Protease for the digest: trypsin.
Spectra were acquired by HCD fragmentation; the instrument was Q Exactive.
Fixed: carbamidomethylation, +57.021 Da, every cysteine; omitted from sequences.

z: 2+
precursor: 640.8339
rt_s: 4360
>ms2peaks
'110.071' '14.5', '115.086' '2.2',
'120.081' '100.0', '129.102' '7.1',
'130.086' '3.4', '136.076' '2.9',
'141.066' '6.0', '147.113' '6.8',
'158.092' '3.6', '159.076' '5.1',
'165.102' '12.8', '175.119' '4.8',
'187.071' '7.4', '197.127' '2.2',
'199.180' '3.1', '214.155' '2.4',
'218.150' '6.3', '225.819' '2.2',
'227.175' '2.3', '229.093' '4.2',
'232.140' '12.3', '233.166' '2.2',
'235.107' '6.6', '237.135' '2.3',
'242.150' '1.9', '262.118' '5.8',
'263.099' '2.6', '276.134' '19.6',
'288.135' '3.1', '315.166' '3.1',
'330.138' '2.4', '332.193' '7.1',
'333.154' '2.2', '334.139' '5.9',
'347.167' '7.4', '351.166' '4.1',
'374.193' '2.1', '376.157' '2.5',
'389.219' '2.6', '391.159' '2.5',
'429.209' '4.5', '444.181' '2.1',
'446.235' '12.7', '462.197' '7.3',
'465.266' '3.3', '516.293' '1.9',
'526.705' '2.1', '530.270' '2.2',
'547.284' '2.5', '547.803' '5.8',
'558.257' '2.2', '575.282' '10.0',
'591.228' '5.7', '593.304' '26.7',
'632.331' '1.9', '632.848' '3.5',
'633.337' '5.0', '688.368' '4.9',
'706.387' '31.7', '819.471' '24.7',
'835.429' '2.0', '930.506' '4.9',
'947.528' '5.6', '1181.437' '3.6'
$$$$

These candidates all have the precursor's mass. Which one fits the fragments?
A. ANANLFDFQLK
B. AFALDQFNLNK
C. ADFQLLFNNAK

Final answer: C, ADFQLLFNNAK. Count the b and y ions that match: 1 for A, 1 for B and 15 for C.

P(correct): 0.99
Annotated peaks: immonium F (120.081), y1-H2O (129.102), y1-NH3 (130.086), y1 (147.113), a2 (159.076), b2 (187.071), internal-LL-CO (199.180), internal-QL-CO (214.155), y2 (218.150), internal-LL (227.175), internal-NN (229.093), internal-QL (242.150), internal-FN (262.118), internal-FQ (276.134), y3-NH3 (315.166), y3 (332.193), b3 (334.139), internal-FQL (389.219), internal-DFQ (391.159), y4-NH3 (429.209), y4 (446.235), b4 (462.197), a5 (547.284), y9²⁺ (547.803), b5-NH3 (558.257), b5 (575.282), y5 (593.304), b6 (688.368), y6 (706.387), y7 (819.471), b7 (835.429), y8-NH3 (930.506), y8 (947.528)